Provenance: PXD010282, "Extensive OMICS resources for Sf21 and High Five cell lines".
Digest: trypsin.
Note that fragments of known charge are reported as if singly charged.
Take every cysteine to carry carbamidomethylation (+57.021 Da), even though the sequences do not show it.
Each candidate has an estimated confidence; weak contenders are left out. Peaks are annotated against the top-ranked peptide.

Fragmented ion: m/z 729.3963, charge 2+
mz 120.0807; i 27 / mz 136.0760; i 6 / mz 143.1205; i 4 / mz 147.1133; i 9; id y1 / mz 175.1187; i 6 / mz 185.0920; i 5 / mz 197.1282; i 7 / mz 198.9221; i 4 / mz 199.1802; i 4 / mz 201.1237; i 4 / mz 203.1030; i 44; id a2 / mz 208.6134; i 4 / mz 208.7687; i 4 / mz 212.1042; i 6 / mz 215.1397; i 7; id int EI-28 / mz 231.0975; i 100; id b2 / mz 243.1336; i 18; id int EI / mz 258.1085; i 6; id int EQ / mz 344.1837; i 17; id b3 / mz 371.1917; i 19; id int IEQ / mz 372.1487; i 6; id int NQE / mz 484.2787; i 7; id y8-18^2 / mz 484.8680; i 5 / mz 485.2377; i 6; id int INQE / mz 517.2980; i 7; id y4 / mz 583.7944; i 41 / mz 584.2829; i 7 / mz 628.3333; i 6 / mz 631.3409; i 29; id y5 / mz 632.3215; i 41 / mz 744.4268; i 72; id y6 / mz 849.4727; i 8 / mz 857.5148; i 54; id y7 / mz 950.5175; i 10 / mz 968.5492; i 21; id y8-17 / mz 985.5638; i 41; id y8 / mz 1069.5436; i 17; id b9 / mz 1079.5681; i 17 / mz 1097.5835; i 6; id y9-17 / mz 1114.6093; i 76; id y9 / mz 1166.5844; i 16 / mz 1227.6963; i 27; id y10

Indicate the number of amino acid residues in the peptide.
The peptide is 12 residues long.

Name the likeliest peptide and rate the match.
TEIEQIINQEIK
Probability correct: 0.99